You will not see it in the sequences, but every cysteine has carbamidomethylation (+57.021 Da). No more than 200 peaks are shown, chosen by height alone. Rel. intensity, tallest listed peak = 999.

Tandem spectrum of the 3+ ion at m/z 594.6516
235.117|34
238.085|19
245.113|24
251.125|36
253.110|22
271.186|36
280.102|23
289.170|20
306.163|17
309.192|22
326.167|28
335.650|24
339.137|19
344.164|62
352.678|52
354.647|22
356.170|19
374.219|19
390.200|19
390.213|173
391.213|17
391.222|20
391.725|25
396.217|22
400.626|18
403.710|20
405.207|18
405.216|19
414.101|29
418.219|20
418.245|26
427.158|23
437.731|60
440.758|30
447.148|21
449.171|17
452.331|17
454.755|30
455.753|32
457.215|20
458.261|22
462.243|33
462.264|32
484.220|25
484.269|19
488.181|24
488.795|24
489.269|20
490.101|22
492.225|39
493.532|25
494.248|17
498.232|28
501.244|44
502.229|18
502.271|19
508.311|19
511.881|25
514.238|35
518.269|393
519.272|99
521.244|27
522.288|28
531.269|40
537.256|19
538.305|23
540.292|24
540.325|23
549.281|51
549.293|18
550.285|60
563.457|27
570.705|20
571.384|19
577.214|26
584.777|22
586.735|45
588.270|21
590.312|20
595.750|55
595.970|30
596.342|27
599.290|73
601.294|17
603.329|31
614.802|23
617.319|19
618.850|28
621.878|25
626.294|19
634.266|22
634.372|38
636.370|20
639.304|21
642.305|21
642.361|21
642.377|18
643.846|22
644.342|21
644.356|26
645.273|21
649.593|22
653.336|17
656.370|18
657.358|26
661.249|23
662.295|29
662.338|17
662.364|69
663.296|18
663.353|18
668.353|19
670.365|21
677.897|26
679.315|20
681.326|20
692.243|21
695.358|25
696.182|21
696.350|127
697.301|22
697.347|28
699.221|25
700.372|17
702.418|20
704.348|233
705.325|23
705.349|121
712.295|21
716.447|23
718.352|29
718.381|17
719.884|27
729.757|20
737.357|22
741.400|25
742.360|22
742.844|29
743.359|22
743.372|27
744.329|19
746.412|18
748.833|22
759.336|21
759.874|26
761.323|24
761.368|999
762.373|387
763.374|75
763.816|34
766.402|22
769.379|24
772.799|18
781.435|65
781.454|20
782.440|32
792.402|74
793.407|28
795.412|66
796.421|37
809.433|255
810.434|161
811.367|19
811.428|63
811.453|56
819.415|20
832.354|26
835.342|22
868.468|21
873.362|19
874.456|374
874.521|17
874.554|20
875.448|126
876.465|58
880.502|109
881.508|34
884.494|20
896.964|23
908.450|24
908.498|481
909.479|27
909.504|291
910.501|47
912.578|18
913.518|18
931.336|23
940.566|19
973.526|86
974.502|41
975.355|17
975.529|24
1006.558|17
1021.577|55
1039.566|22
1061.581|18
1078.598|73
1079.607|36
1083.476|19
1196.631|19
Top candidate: LPHNSLFVLGWQTNR (prob. 99%)
Modifications: none
Chemical formula: C82H124N24O21
Monoisotopic mass: 1780.9373 Da
Explained intensity: 59%
Cleavages seen: 9 of 14
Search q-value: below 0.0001
Measured neutral mass: 1780.933 Da
Order not fixed by the main ion series: L1-N4, T13-R15
Fragment ions:
235.117	int. PH
251.125	y4-NH3++
344.164	y5-NH3++
352.678	y5++
390.213	y3+
391.213	y3+ isotope
396.217	b7-H2O++
405.216	b7++
437.731	y7++
454.755	b8++
462.243	b4+
501.244	y4-NH3+
518.269	y4+
519.272	y4+ isotope
531.269	b5-H2O+
549.281	b5+
634.372	a6+
644.356	b6-H2O+
662.364	b6+
696.350	int. PHNSLF
704.348	y5+
705.349	y5+ isotope
743.359	y6-H2O+
761.368	y6+
762.373	y6+ isotope
763.374	y6+ 2nd isotope
781.435	a7+
782.440	a7+ isotope
792.402	b7-NH3+
793.407	b7-NH3+ isotope
795.412	b14-H2O++
809.433	b7+
810.434	b7+ isotope
874.456	y7+
880.502	a8+
881.508	a8+ isotope
908.498	b8+
909.504	b8+ isotope
910.501	b8+ 2nd isotope
973.526	y8+
1021.577	b9+
1061.581	b10-NH3+
1078.598	b10+
1079.607	b10+ isotope

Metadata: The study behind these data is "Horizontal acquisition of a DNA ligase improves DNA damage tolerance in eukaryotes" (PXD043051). Sample species: Adineta vaga. Recorded for this sample: material: whole animal soluble protein extract. The protease here was trypsin. The peptides were measured on timsTOF Pro.